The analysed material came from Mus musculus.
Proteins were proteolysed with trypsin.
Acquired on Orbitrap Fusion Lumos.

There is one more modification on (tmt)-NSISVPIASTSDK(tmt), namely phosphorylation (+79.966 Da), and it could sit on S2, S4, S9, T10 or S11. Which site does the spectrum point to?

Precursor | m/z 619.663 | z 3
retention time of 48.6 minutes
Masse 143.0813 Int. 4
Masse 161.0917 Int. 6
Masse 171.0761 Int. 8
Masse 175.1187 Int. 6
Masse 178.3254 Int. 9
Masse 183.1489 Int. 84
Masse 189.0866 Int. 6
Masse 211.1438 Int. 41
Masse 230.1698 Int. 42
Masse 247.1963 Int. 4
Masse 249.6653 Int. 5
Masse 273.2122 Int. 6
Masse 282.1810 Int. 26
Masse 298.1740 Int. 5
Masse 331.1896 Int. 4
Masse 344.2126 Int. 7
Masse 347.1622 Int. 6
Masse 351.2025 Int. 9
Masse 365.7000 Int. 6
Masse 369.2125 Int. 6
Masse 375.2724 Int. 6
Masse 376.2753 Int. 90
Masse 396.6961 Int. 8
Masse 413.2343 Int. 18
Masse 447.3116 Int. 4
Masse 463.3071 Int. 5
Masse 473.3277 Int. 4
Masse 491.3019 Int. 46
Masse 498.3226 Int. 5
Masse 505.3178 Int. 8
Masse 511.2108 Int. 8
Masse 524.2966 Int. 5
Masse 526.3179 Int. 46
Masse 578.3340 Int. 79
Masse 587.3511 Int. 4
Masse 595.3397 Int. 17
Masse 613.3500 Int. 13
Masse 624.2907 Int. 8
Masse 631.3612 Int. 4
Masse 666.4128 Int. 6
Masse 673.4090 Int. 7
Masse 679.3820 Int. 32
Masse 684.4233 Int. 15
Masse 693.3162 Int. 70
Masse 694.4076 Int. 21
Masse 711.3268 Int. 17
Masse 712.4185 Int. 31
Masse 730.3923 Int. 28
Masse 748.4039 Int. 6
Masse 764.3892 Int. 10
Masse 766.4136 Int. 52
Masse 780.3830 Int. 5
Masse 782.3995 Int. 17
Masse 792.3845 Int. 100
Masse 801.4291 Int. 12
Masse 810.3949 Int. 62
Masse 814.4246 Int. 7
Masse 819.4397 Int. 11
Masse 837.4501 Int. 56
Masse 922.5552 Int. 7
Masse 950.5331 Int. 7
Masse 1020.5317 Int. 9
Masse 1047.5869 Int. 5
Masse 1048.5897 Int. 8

Checked against b2 at 511.2108 and b3 at 624.2907: S2 fits, no fit for S4. It is S2, and not S9, that fits y5 at 766.4136, b5 at 810.3949 and y6 at 837.4501. Modification at S2 explains y5 at 766.4136, b5 at 810.3949 and y6 at 837.4501; modification at T10 does not. site: S2 | peptide: (tmt)-NS(ph)ISVPIASTSDK(tmt).

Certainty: very strong
Peak annotations:
ion	m/z
ST-CO internal	161.0917
ST-H2O internal	171.0761
PI-CO internal	183.1489
ST internal	189.0866
PI internal	211.1438
cleaved tag	230.1698
PIA internal	282.1810
y4-H2O++	331.1896
b1	344.2126
PIAS internal	369.2125
y1	376.2753
b2-H3PO4	413.2343
y2	491.3019
b2	511.2108
y8++	524.2966
b3-H3PO4	526.3179
y3	578.3340
b4-H3PO4	613.3500
b3	624.2907
y4	679.3820
b4-H2O	693.3162
b4	711.3268
b5-H3PO4	712.4185
y5-H2O	748.4039
y5	766.4136
a5	782.3995
b5-H2O	792.3845
b5	810.3949
y6-H2O	819.4397
y6	837.4501
b7-H3PO4	922.5552
y7	950.5331
b7	1020.5317
y8	1047.5869